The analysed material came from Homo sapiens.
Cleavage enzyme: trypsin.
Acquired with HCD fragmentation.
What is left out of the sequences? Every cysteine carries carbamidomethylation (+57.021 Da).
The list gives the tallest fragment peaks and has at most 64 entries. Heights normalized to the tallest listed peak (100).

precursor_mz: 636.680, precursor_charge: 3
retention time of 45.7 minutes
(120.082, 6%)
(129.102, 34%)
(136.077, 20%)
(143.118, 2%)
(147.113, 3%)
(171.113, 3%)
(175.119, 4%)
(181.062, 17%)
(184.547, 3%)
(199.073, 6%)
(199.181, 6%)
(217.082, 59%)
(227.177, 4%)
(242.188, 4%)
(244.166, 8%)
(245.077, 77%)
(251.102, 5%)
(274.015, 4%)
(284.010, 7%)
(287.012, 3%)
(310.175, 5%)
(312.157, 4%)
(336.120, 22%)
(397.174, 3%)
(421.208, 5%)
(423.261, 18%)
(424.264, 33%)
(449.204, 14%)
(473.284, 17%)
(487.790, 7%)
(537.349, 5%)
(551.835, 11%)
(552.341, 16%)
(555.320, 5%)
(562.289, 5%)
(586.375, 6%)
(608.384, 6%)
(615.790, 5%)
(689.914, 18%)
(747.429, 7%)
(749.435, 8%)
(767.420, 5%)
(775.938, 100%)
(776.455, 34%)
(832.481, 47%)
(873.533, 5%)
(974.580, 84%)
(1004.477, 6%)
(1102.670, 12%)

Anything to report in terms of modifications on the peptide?
None to report.

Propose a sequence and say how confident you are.
DELGDYLKPKYLAQVR [99%]

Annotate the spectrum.
y1	175.12
y4	473.28
y5	586.38
y6	749.44
y8	974.58
y8++	487.79
y9	1102.67
y9++	551.84
y10++	608.38
y11++	689.91
y12++	747.43
y13++	775.94
y14++	832.48
y14+++	555.32
b2	245.08
y13-NH3++	767.42
b4-H2O	397.17
a2	217.08
int. LG-CO	143.12
int. LG	171.11
int. LK	242.19
int. GDY	336.12
int. LGDY	449.20
imm(Y)	136.08